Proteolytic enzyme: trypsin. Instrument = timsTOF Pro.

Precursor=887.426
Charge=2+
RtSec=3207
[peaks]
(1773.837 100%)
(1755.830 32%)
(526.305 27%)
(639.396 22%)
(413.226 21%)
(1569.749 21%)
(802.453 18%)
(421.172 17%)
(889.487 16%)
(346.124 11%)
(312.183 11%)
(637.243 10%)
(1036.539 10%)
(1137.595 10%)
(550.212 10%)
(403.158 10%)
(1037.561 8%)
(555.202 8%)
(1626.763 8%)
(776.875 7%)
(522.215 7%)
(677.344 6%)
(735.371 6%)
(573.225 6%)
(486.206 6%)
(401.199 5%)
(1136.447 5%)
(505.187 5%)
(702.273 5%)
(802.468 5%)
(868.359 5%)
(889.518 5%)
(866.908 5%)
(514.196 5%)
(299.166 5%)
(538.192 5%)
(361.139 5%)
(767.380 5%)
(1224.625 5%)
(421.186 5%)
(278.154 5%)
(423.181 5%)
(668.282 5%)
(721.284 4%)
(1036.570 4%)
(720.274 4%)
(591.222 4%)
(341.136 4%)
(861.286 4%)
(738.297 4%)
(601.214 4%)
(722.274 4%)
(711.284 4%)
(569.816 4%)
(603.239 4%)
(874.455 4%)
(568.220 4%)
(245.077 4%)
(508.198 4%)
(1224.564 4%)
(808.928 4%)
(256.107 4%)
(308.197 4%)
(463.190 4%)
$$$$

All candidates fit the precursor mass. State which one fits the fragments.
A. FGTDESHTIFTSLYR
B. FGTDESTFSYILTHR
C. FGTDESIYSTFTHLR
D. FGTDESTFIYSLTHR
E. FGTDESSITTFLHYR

Choose B, FGTDESTFSYILTHR. How many b and y ions does each candidate match? 8 for A, 16 for B, 9 for C, 14 for D and 8 for E.

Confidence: 99%
Labelled peaks:
245.077 int. DE
278.154 a3
312.183 y2
346.124 int. TDE
403.158 b4-H2O
413.226 y3
421.172 b4
522.215 a5
526.305 y4
550.212 b5
637.243 b6
639.396 y5
677.344 y11++
720.274 b7-H2O
738.297 b7
776.875 y13-NH3++
802.453 y6
889.487 y7
1036.570 y8
1137.595 y9
1224.625 y10
1569.749 y13
1626.763 y14
1773.837 precursor